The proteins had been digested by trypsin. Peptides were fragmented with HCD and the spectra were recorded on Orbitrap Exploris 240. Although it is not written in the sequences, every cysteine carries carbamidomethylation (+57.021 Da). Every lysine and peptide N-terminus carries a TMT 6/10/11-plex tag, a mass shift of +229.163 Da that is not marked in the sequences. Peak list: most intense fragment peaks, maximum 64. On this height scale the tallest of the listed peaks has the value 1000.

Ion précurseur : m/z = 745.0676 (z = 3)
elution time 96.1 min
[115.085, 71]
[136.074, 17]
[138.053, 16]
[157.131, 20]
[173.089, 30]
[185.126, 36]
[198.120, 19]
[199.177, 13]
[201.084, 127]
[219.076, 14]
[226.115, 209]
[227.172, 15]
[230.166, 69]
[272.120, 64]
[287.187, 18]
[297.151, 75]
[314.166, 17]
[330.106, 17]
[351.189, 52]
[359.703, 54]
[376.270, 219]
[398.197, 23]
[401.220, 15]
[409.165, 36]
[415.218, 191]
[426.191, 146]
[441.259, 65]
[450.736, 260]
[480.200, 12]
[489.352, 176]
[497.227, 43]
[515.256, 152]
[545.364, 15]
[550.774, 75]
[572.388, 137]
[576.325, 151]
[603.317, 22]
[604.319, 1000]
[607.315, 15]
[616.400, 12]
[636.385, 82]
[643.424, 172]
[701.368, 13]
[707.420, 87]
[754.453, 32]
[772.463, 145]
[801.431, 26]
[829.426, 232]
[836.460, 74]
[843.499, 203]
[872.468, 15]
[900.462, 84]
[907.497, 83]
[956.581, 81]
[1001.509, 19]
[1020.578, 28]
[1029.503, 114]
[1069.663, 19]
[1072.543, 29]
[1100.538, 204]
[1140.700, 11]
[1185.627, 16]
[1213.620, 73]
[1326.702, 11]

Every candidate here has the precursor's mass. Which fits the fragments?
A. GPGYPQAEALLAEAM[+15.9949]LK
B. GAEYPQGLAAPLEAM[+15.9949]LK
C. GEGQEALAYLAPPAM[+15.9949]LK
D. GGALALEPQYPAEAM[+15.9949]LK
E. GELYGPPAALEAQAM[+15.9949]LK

A: GPGYPQAEALLAEAM[+15.9949]LK. Matched b and y ions: 17 for A, 6 for B, 5 for C, 8 for D and 5 for E.

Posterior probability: 99%
Ions assigned:
Y immonium 136.07
int. AL-CO 157.13
int. AE-CO 173.09
int. AL 185.13
int. PQ-CO 198.12
int. LL-CO 199.18
int. AE 201.08
int. AM[+15.9949] 219.08
int. PQ 226.12
int. LL 227.17
intact tag 230.17
int. AEA 272.12
b1 287.19
int. PQA 297.15
int. EAL 314.17
y1 376.27
int. PQAE 426.19
b3 441.26
y2 489.35
int. PQAEA 497.23
y3-CH4SO 572.39
a4 576.33
b4 604.32
y3 636.39
y4-CH4SO 643.42
b5 701.37
y4 707.42
y5-CH4SO 772.46
a6 801.43
b6 829.43
y5 836.46
y6-CH4SO 843.50
a7 872.47
b7 900.46
y6 907.50
y7-CH4SO 956.58
a8 1001.51
y7 1020.58
b8 1029.50
y8-CH4SO 1069.66
a9 1072.54
b9 1100.54
y9-CH4SO 1140.70
a10 1185.63
b10 1213.62
b11 1326.70